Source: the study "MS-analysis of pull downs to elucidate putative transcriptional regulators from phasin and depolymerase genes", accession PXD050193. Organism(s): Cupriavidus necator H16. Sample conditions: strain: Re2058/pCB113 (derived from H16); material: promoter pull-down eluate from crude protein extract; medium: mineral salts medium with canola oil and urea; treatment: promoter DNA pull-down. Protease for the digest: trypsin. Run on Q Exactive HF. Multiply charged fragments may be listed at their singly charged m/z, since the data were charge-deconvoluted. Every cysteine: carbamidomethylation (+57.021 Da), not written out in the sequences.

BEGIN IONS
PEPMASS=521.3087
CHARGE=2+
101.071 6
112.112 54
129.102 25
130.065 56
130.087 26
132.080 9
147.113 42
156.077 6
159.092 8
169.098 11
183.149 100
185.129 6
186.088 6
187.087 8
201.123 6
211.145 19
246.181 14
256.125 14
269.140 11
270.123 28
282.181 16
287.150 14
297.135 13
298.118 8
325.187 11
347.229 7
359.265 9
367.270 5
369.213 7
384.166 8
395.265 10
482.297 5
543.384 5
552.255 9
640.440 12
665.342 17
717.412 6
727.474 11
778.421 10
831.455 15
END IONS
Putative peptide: QWSPALLVK 65%; alternatively QWSPAILVK 35%
These differ only by I and L, which have the same mass.
Peak annotations (best match):
- a1, 101.071
- y1-H2O, 129.102
- y1-NH3, 130.087
- y1, 147.113
- immonium W, 159.092
- y2, 246.181
- int PAL, 282.181
- a2, 287.150
- b2-H2O, 297.135
- b2-NH3, 298.118
- y3, 359.265
- int SPAL, 369.213
- b3-H2O, 384.166
- int PALL, 395.265
- y5, 543.384
- b5-H2O, 552.255
- y6, 640.440
- b6-H2O, 665.342
- y7, 727.474
- b7-H2O, 778.421